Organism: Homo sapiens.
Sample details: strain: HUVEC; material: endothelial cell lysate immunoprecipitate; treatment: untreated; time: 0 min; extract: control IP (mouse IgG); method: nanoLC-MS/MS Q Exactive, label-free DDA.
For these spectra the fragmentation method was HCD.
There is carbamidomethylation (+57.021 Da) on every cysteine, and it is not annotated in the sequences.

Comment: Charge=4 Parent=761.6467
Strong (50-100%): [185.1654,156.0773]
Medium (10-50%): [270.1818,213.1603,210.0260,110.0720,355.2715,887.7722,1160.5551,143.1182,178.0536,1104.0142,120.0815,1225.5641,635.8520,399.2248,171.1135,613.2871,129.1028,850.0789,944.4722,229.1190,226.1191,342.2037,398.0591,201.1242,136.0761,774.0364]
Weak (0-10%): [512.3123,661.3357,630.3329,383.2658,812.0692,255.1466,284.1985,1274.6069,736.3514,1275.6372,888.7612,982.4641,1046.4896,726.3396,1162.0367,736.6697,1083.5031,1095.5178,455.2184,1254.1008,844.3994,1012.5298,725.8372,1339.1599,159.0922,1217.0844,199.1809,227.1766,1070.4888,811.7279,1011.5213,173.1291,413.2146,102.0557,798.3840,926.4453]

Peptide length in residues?
Its length is 27 residues.

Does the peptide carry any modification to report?
No.

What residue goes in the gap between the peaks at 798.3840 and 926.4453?
They sit 128.0613 apart, and that matches glutamine (Q) (residue mass 128.0586).

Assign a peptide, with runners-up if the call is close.
LVGILDILDEENRLPQPSDQHFTSAVH
Reliability: confident, 99%
Other candidates: n/a

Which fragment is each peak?
immonium E	102.0557
immonium H	110.0720
immonium F	120.0815
internal GI-CO	143.1182
y1	156.0773
internal GI	171.1135
a2	185.1654
internal IL-CO	199.1809
internal LD-CO	201.1242
b2	213.1603
internal PQ	226.1191
internal IL	227.1766
internal LD	229.1190
y2	255.1466
b3	270.1818
internal GIL	284.1985
internal ILD	342.2037
a4	355.2715
b4	383.2658
internal GILD	399.2248
y4	413.2146
y8-NH3^2	455.2184
y11^2	613.2871
y6	661.3357
y13^2	725.8372
y13^2 isotope	726.3396
y19^3	736.3514
y20^3	774.0364
y7	798.3840
y21^3	811.7279
y21^3 isotope	812.0692
y22^3	850.0789
y23^3	887.7722
y8	926.4453
y25^3	944.4722
y18^2	1046.4896
y19^2	1104.0142
y20^2	1160.5551
y21^2	1217.0844
y11	1225.5641
y22^2	1274.6069